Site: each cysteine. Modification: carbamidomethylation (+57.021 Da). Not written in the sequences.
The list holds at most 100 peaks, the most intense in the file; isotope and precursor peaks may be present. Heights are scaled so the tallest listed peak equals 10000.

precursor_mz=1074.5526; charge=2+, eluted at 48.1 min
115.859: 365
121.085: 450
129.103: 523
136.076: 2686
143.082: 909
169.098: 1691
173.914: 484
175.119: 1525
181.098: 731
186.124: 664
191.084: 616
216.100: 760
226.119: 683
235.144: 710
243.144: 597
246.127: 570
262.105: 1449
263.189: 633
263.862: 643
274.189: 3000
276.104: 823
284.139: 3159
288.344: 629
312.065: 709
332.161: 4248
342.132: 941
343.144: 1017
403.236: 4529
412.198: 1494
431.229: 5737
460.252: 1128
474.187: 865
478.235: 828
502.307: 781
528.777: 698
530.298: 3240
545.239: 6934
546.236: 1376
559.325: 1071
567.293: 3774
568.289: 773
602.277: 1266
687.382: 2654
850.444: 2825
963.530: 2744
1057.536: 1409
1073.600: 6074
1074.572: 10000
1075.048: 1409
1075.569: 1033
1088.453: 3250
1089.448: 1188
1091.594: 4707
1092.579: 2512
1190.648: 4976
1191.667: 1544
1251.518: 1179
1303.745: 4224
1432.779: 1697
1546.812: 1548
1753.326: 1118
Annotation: imm(Y) (136.076), y1 (175.119), internal-NK (243.144), y2 (274.189), b3-H2O (342.132), internal-PMN (343.144), y3 (403.236), y4 (460.252), b4 (474.187), y5 (559.325), b5 (602.277), y6 (687.382), y7 (850.444), y8 (963.530), b9 (1057.536), y9 (1091.594), y10 (1190.648), y11 (1303.745), y12 (1432.779), y13 (1546.812)
Matches:
1. MPMNKNELVQLYQVGEVR, probability 0.99
Modified residues: none
Elemental formula: C93H154N26O28S2
Mass error: +1.8 ppm
Protein: Beta-1,4-glucuronyltransferase 1 (B4GAT1, O43505)
Protein positions: 268-285
Species: Homo sapiens
Precursor neutral mass: 2147.091 Da

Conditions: Material from Homo sapiens was analysed. Proteolysis was carried out with trypsin. Ion dissociation was performed by HCD.